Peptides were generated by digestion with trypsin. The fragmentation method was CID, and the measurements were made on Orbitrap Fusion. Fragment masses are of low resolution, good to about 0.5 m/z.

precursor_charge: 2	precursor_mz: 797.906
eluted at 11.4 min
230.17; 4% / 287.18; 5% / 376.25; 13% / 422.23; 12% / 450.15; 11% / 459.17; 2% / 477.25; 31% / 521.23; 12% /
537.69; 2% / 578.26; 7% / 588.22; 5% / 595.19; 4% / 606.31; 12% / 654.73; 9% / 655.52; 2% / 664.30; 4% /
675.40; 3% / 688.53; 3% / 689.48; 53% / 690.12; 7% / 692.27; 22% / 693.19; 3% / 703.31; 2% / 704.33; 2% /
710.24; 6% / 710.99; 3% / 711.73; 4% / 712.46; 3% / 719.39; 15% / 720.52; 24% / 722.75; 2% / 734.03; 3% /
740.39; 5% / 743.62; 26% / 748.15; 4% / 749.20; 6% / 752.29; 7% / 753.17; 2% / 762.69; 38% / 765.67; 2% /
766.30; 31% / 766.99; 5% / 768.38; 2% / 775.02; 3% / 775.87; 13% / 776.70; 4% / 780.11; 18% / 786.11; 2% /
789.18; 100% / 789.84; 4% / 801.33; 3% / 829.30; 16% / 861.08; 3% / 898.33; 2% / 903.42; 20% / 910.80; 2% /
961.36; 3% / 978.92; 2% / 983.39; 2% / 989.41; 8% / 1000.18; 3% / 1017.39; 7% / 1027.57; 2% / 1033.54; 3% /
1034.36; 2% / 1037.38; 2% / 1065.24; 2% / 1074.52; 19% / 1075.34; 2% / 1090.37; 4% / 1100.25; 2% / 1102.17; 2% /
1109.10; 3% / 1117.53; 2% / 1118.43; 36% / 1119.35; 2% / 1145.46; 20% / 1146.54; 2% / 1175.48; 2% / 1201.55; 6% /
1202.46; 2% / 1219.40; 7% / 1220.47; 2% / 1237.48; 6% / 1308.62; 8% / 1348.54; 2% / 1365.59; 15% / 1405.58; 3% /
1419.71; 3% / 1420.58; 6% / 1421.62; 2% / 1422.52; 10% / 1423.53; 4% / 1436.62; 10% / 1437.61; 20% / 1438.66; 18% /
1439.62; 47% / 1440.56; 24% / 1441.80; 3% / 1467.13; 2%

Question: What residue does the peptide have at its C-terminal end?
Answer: Lysine, symbol K.

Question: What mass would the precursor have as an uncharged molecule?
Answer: By the relation M = (m/z − 1.00728) × 2, M is 1593.797 Da.

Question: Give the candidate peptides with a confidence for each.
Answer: (tmt)-GYAGNHC(cam)ETK(tmt), very strong, 99%

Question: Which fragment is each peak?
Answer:
| m/z | ion |
|---|---|
| 287.18 | b1 |
| 376.25 | y1 |
| 422.23 | a2 |
| 450.15 | b2 |
| 477.25 | y2 |
| 521.23 | b3 |
| 578.26 | b4 |
| 588.22 | y3-H2O |
| 606.31 | y3 |
| 654.73 | y9++ |
| 664.30 | a5 |
| 692.27 | b5 |
| 693.19 | b5 isotope |
| 766.30 | y4 |
| 789.18 | precursor-H2O++ |
| 801.33 | a6 |
| 829.30 | b6 |
| 903.42 | y5 |
| 961.36 | a7 |
| 989.41 | b7 |
| 1017.39 | y6 |
| 1074.52 | y7 |
| 1075.34 | y7 isotope |
| 1118.43 | b8 |
| 1119.35 | b8 isotope |
| 1145.46 | y8 |
| 1146.54 | y8 isotope |
| 1201.55 | b9-H2O |
| 1219.40 | b9 |
| 1220.47 | b9 isotope |
| 1308.62 | y9 |

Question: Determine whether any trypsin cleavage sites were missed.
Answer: It has none.

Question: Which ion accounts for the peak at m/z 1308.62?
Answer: m/z 1308.62 is labelled y9, which refers to the last 9 residues (YAGNHCETK), charge 1+.

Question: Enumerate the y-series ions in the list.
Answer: y1, y2, y3, y4, y5, y6, y7, y8 and y9.

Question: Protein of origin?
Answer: Lactadherin (MFGE8, Q08431), residues 60 to 69.